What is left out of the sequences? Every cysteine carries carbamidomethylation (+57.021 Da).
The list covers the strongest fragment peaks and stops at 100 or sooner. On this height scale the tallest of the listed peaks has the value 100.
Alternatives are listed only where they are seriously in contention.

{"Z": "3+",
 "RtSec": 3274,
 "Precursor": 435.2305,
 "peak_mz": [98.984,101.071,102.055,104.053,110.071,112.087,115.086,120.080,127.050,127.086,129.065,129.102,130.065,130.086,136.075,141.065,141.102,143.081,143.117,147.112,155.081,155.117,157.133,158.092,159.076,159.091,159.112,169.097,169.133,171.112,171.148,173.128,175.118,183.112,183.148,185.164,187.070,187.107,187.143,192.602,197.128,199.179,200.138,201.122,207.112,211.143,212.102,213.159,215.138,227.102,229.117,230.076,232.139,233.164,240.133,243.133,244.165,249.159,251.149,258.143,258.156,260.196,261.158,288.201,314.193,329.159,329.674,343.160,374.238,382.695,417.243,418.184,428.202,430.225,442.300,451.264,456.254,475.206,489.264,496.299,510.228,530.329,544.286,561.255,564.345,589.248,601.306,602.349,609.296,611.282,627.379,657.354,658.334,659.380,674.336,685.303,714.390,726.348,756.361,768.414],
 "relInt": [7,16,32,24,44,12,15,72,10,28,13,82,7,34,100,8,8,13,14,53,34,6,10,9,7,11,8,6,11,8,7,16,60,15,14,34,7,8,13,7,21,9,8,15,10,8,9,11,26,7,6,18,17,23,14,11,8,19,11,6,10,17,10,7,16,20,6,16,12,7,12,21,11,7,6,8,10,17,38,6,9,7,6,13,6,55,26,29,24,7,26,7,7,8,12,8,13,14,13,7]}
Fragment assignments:
147.112,y1 +K
260.196,y2 +L
374.238,y3 +N
489.264,y4 +D
602.349,y5 +L
258.156,b2 +RT
418.184,b3 +C
475.206,b4 +G
589.248,b5 +N
129.102,y1-H2O
130.086,y1-NH3
685.303,b6-NH3
343.160,b6-NH3++
561.255,a5
112.087,immonium R-NH3
Sequence: RTCGNILDNLK
Posterior probability: 99%
PTMs: only the fixed ones
Backbone bonds with an ion: 9 of 10
Source protein: Spermine synthase (SMS, A0A671TST9)
Order not shown by the fragments: R1-T2

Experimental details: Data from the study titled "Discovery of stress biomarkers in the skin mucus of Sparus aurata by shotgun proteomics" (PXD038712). Sample: Sparus aurata. Conditions of this sample: material: skin mucus; treatment: hypoxia. Cleaved with trypsin. Instrument = Q Exactive.